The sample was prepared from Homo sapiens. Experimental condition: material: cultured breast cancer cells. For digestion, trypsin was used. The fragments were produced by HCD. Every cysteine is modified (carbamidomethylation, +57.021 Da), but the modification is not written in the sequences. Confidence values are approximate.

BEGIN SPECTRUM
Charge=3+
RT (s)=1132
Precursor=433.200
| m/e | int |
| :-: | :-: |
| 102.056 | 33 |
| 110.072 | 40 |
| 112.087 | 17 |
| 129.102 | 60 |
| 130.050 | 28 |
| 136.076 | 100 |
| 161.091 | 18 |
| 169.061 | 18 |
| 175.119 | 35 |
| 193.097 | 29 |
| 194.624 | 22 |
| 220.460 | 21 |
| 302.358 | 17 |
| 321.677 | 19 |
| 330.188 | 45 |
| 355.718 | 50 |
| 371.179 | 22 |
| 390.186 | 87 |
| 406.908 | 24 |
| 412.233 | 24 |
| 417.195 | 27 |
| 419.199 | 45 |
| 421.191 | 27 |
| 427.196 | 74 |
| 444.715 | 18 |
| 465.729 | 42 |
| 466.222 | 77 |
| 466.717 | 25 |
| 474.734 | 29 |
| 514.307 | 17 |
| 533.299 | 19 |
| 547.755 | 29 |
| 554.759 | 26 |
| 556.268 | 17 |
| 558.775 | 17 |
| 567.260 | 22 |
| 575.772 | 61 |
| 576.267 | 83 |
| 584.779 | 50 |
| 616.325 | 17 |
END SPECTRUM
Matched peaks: {"102.056": "a1+", "112.087": "imm R-NH3", "130.050": "b1+", "136.076": "imm Y", "169.061": "b2-H2O+", "175.119": "y1+", "194.624": "y3++", "321.677": "y5-NH3++", "330.188": "y5++", "371.179": "y9+++", "390.186": "y10+++", "427.196": "p-H2O+++", "465.729": "y8-H2O++", "466.222": "y8-NH3++", "474.734": "y8++", "547.755": "y9-NH3++", "556.268": "y9++", "575.772": "y10-H2O++", "576.267": "y10-NH3++", "584.779": "y10++"}
Sequence: [+42.0106]-SGYSSDRDRGR
Estimated confidence: 0.99
Competing matches: -
PTMs: acetylation on the N-terminus; Formula: C50H80N20O21; From protein: Probable ATP-dependent RNA helicase DDX5 (DDX5, P17844); Protein positions: 2-12; Residues the ladder does not order: S4-D6, R7-D8, R9-G10